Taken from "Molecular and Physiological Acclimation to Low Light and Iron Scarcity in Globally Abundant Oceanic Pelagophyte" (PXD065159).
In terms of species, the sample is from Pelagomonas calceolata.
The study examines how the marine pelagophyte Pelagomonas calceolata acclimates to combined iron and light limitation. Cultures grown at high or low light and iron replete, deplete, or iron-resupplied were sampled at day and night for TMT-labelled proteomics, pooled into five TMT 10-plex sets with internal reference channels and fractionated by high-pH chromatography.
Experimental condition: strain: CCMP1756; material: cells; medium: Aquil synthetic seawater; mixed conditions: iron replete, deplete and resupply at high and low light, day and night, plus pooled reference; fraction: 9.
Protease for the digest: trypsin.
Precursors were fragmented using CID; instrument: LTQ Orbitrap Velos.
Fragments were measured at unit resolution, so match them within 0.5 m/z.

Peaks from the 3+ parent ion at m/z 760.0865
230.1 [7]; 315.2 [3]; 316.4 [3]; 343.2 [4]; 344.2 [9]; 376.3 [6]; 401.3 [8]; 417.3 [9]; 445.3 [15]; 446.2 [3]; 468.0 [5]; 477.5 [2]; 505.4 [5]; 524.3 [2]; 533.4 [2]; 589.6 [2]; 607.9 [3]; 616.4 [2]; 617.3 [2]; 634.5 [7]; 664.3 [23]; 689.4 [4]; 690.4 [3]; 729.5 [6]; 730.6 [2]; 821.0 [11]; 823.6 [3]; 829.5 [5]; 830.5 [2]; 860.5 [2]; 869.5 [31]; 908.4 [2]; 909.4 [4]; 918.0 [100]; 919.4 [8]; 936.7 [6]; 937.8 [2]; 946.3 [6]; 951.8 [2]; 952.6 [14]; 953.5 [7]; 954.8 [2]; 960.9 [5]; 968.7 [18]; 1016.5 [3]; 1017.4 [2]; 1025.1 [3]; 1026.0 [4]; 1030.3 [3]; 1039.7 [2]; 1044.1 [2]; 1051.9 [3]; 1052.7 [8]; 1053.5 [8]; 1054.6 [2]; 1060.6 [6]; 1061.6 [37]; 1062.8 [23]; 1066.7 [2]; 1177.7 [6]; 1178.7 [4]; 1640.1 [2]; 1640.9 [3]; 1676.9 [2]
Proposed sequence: (tmt)-NTPPPSELFLYREEK(tmt) - 0.99
Mods: a TMT 6/10/11-plex tag on the N-terminus and a TMT 6/10/11-plex tag on K15
Intensity explained: 26%
Cleavages seen: 9 of 14
Observed mass: 2277.238 Da
Stretches of unproven order: P4-E7, L10-R12
What each peak is:
230.1 [7] ?; 315.2 [3] ?; 316.4 [3] ?; 343.2 [4] ?; 344.2 [9] b1; 376.3 [6] y1; 401.3 [8] ?; 417.3 [9] a2; 445.3 [15] b2; 446.2 [3] b2 13C; 468.0 [5] ?; 477.5 [2] ?; 505.4 [5] y2; 524.3 [2] ?; 533.4 [2] b8^2+; 589.6 [2] ?; 607.9 [3] ?; 616.4 [2] y3-18; 617.3 [2] ?; 634.5 [7] y3; 664.3 [23] y8^2+; 689.4 [4] ?; 690.4 [3] ?; 729.5 [6] ?; 730.6 [2] ?; 821.0 [11] ?; 823.6 [3] ?; 829.5 [5] ?; 830.5 [2] ?; 860.5 [2] ?; 869.5 [31] y12^2+; 908.4 [2] ?; 909.4 [4] ?; 918.0 [100] ?; 919.4 [8] ?; 936.7 [6] ?; 937.8 [2] ?; 946.3 [6] ?; 951.8 [2] ?; 952.6 [14] b7; 953.5 [7] ?; 954.8 [2] ?; 960.9 [5] ?; 968.7 [18] ?; 1016.5 [3] ?; 1017.4 [2] ?; 1025.1 [3] ?; 1026.0 [4] ?; 1030.3 [3] ?; 1039.7 [2] ?; 1044.1 [2] ?; 1051.9 [3] ?; 1052.7 [8] ?; 1053.5 [8] ?; 1054.6 [2] ?; 1060.6 [6] ?; 1061.6 [37] ?; 1062.8 [23] ?; 1066.7 [2] y6; 1177.7 [6] ?; 1178.7 [4] ?; 1640.1 [2] ?; 1640.9 [3] ?; 1676.9 [2] ?